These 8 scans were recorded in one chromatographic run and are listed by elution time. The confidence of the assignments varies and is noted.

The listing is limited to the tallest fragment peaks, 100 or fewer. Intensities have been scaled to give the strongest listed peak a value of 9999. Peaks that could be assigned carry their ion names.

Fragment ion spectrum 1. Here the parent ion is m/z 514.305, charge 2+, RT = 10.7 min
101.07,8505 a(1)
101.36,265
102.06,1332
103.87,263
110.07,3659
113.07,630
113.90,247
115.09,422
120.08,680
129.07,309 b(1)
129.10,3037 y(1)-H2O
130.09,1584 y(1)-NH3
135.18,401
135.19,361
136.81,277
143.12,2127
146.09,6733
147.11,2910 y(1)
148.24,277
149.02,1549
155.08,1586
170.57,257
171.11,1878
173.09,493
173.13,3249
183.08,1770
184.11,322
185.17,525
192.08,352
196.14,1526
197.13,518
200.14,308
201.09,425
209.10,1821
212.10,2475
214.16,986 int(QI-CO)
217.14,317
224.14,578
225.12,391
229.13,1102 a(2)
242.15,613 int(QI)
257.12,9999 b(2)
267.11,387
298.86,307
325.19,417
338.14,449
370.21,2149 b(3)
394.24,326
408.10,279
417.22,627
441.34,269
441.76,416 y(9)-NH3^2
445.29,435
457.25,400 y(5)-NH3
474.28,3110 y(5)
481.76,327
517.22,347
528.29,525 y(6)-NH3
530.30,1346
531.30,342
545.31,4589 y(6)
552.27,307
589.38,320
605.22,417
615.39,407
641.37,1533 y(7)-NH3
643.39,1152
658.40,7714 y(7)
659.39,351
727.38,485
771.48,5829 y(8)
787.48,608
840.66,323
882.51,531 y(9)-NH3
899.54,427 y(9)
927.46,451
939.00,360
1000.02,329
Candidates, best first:
1. (cam)-AQILAGGRGK - strong, 90%
Modifications: carbamidomethylation on the N-terminus
Calculated mass: 1026.5934 Da
Bonds covered: 6 of 9
Species: Mus musculus

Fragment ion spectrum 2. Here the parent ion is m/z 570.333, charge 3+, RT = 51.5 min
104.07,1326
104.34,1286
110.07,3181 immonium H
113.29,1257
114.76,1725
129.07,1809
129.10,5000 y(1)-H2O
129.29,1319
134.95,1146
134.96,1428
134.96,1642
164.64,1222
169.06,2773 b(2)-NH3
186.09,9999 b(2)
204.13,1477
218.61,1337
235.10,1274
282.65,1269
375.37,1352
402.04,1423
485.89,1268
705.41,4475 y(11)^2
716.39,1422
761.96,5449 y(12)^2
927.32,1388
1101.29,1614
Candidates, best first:
1. GQILNIQMRRTLHK selected as M+1 - weak, 60%

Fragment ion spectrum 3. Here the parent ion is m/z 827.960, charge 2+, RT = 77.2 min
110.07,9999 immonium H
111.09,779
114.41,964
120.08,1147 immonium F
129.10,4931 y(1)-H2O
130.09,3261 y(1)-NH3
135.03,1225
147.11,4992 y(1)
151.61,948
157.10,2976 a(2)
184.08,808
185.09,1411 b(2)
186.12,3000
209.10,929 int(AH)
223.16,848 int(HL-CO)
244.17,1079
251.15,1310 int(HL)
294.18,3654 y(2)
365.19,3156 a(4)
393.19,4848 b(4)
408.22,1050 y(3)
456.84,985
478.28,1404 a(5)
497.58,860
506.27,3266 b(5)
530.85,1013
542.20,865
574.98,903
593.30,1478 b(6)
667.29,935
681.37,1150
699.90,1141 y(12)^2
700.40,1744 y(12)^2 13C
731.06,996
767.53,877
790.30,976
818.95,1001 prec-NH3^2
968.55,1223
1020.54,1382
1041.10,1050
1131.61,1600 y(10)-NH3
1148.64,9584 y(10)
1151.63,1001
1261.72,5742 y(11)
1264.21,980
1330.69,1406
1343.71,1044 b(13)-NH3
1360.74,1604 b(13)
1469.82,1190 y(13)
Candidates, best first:
1. SPAHLSLIREAANFK selected as M+1 - very strong, 99%
Modifications: none
Calculated mass: 1652.8998 Da
Bonds covered: 8 of 14
Species: Mus musculus

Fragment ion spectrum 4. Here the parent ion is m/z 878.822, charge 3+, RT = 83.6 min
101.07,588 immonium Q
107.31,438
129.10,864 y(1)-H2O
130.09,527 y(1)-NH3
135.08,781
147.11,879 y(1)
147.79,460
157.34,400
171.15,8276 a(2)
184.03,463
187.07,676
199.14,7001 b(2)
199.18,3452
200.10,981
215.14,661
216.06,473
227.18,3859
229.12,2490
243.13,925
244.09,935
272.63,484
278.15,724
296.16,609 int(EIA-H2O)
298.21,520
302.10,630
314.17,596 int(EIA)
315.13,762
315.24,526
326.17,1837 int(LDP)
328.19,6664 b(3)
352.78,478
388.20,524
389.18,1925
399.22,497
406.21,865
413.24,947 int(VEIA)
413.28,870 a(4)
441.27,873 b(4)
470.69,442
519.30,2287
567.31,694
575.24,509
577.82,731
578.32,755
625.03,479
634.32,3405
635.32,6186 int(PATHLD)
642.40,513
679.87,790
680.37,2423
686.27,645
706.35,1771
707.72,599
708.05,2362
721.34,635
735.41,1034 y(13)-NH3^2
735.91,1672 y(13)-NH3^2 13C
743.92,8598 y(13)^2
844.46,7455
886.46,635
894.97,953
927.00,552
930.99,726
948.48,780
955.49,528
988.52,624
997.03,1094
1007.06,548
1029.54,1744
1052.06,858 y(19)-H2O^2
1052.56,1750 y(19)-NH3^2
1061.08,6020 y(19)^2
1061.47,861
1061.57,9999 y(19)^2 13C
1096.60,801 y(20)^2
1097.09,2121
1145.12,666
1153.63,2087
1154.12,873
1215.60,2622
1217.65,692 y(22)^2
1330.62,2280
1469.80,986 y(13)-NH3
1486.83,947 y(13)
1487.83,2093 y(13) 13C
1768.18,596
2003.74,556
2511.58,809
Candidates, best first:
1. VVEIAPATHLDPQLRSRLTSDSVK selected as M+2 - strong, 90%
Modifications: none
Calculated mass: 2631.4344 Da
Bonds covered: 6 of 23

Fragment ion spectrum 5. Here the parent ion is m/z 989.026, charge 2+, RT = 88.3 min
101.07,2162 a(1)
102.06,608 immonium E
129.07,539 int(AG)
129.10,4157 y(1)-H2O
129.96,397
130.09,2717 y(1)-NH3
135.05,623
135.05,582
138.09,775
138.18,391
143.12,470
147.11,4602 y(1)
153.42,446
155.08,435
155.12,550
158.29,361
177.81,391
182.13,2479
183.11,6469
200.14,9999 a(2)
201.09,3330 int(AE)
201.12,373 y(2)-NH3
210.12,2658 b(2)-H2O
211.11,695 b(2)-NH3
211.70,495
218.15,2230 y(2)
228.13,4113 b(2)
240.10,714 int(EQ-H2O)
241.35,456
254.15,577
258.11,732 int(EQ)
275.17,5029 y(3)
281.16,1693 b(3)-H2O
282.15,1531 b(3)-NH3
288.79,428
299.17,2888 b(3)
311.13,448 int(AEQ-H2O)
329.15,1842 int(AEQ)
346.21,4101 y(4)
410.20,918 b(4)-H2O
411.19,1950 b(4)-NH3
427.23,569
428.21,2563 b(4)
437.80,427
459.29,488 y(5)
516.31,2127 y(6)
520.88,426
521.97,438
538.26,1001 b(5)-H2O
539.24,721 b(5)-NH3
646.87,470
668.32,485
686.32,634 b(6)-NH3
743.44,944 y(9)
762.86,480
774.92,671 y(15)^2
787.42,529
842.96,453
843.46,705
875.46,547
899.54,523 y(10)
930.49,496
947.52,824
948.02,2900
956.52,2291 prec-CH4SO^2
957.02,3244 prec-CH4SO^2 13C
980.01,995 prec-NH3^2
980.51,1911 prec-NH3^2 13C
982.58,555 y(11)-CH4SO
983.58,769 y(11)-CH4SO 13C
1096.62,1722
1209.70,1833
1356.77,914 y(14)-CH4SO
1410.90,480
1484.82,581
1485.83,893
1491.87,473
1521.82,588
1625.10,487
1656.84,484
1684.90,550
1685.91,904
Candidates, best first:
1. QVAEQFLNM(ox)RGGLGLAGAK selected as M+1 - very strong, 99%
Modifications: oxidation on M9
Calculated mass: 1975.0309 Da
Bonds covered: 11 of 18
Species: Mus musculus

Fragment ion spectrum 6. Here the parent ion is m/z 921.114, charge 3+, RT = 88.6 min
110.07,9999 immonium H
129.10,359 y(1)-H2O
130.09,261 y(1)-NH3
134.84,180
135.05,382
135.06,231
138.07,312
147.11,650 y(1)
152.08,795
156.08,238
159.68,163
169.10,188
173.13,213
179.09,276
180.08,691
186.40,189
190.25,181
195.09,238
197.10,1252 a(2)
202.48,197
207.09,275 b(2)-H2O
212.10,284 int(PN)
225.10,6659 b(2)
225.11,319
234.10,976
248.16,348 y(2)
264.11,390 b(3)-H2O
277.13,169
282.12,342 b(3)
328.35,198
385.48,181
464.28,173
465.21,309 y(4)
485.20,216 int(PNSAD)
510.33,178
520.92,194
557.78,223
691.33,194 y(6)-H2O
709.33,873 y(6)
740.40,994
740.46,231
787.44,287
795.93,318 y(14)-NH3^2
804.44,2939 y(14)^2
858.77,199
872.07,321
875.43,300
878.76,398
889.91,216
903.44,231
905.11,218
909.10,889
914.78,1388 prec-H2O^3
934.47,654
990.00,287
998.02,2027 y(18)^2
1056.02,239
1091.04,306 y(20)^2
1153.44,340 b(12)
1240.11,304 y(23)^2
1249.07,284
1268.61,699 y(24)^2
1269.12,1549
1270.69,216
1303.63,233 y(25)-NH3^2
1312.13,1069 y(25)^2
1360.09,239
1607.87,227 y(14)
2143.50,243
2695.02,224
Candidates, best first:
1. HSGPNSADSANDGFVRLRGLPFGC(cam)TK selected as M+1 - strong, 90%
Modifications: carbamidomethylation on C24
Calculated mass: 2759.3198 Da
Bonds covered: 10 of 25
Species: Mus musculus

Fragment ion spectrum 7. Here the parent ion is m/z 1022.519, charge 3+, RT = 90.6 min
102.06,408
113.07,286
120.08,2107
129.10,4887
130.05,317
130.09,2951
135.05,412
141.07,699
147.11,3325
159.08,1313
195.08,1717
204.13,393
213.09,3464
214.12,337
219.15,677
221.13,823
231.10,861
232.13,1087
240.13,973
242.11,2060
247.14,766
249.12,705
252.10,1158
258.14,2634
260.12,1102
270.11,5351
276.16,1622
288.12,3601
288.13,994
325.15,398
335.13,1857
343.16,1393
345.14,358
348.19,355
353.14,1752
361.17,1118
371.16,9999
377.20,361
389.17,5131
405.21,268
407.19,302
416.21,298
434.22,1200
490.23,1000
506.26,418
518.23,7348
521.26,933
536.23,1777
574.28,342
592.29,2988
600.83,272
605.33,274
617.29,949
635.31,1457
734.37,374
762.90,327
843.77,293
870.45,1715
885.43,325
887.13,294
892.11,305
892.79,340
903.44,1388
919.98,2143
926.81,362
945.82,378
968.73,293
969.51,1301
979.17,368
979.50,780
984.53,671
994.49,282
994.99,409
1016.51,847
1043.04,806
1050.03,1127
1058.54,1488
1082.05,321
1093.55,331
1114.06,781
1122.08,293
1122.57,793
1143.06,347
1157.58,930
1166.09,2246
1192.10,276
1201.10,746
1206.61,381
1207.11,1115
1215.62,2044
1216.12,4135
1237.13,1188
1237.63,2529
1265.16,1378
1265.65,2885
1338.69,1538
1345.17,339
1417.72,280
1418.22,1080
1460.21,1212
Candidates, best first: no peptide assigned

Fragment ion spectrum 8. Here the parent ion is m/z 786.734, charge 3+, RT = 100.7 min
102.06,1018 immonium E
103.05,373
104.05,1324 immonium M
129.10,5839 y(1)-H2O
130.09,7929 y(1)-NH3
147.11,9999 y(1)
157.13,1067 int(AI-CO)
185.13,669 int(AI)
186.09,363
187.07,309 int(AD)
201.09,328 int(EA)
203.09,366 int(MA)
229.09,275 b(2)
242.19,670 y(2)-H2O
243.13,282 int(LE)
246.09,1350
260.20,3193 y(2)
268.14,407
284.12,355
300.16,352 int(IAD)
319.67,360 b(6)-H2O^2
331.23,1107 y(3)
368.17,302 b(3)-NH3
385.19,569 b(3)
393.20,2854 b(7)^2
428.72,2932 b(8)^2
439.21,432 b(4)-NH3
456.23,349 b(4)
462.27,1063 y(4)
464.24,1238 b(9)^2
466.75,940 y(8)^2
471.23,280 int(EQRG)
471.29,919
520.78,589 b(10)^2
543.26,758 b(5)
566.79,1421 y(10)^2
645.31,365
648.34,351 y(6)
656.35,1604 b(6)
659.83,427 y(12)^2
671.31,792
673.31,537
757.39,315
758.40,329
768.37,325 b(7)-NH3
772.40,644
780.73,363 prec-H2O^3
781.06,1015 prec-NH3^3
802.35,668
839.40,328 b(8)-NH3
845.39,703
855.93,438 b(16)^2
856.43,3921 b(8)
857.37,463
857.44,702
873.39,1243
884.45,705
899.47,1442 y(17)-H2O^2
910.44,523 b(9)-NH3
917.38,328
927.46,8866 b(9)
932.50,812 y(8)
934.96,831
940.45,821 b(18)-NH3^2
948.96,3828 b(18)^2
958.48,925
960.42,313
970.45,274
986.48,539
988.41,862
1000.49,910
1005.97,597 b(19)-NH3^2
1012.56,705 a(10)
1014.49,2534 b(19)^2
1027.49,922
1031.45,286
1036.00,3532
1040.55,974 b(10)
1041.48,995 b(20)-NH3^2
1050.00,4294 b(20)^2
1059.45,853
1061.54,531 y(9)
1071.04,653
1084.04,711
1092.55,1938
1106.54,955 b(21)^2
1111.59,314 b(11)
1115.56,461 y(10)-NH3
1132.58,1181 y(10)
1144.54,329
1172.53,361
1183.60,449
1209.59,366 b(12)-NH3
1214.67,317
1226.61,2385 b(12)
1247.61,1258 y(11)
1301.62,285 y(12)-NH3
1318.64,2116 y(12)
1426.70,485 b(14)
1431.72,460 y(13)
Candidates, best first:
1. (carb)-GQRASLEAAIADAEQRGEMAIK - strong, 85%
Modifications: carbamylation on the N-terminus
Calculated mass: 2357.1758 Da
Bonds covered: 18 of 21
Species: Mus musculus

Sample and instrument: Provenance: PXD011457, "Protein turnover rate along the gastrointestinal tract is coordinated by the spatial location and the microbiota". Species sampled: Mus musculus. The study measures protein turnover and expression of intestinal epithelial cell proteins in mice by in vivo stable isotope labelling over time. Five intestinal segments are compared, and germ-free mice are compared with conventionally raised mice. Epithelial cells were lysed in boiling SDS buffer, digested with LysC by FASP and fractionated by SAX into pH fractions. Mucus samples were prepared by FASP with guanidinium chloride. Analysis was by nanoLC-MS/MS on a Q Exactive. Conditions of this sample: fraction: SAX fraction pH 11. Fragmentation method: HCD.